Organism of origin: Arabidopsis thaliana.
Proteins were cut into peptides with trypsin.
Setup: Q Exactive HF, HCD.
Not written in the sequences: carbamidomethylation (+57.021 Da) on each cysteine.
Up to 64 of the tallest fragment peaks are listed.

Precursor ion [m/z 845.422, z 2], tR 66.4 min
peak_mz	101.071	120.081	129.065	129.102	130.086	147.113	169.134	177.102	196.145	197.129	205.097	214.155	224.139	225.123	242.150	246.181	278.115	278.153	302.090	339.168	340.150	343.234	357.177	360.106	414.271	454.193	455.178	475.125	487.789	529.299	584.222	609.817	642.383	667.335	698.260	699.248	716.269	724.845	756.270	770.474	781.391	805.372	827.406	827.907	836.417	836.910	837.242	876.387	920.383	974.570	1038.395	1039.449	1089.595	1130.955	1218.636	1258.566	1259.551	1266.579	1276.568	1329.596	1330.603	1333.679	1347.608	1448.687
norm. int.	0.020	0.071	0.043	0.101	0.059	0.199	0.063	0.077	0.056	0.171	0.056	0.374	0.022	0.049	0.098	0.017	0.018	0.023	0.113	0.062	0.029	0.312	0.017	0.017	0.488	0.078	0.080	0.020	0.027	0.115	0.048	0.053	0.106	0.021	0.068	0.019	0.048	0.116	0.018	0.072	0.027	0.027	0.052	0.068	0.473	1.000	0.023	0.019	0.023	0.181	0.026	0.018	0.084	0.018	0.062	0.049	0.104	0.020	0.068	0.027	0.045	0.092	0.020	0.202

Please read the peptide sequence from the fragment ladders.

A precursor at m/z 845.422 with charge 2+ means a neutral mass of 1688.829 Da.

With water plus a proton (19.018) as the starting point, the y ladder from the C-terminus reads:
y1 147.113: +128.095 = K
y2 246.181: +99.068 = V
y3 343.234: +97.053 = P
y4 414.271: +71.037 = A
y5 529.299: +115.028 = D
y6 642.383: +113.084 = L/I
y7 770.474: +128.091 = K
y9 974.570: +204.096 = possibly F + G
y10 1089.595: +115.025 = D
y11 1218.636: +129.041 = E
y13 1448.687: +230.051 = tentatively D + D
From the last y ion up to MH+: 241.15 = possibly L/I + Q

b ions read from the N-terminal end; the starting point is a proton (1.007):
b2 242.150: +241.143 = possibly L/I + Q
b3 357.177: +115.027 = D
b? 716.269: +359.092 = residues left unassigned
b? 1276.568: +560.299 = residues left unassigned
b? 1347.608: +71.040 = A
The whole peptide (MH+ - H2O) lies 324.22 above the last b ion, matching residues left unassigned

Across the two ladders, b 357.177 to the complement of y 1218.636: 115.03 = D

So far the sequence reads {241.143}DDED{204.096}KLDAPVK, with masses in place of the unread parts. I and L are not distinguished.

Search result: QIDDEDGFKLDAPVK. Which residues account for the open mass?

QI accounts for the 241.143 gap (calc. 241.143).
GF accounts for the 204.096 gap (calc. 204.090).
The peptide's calculated mass is 1688.826 Da.

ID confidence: 99%
Peak identities: y1 (147.113), y2 (246.181), y3 (343.234), y4 (414.271), y5 (529.299), y6 (642.383), y7 (770.474), y9 (974.570), y9^2 (487.789), y10 (1089.595), y11 (1218.636), y11^2 (609.817), y12^2 (667.335), y13 (1448.687), y13^2 (724.845), y14^2 (781.391), b2 (242.150), b3 (357.177), b6 (716.269), b11 (1276.568), b12 (1347.608), y1-H2O (129.102), y1-NH3 (130.086), b2-H2O (224.139), b2-NH3 (225.123), b3-H2O (339.168), b3-NH3 (340.150), b4-H2O (454.193), b4-NH3 (455.178), b5-NH3 (584.222), b6-H2O (698.260), b6-NH3 (699.248), b7-NH3 (756.270), b11-H2O (1258.566), b11-NH3 (1259.551), b12-H2O (1329.596), a1 (101.071), a2 (214.155), prec-H2O^2 (836.417), prec-NH3^2 (836.910), internal-PV-CO (169.134), internal-GF-CO (177.102), internal-PV (197.129), internal-GF (205.097), internal-DDE (360.106), imm(F) (120.081)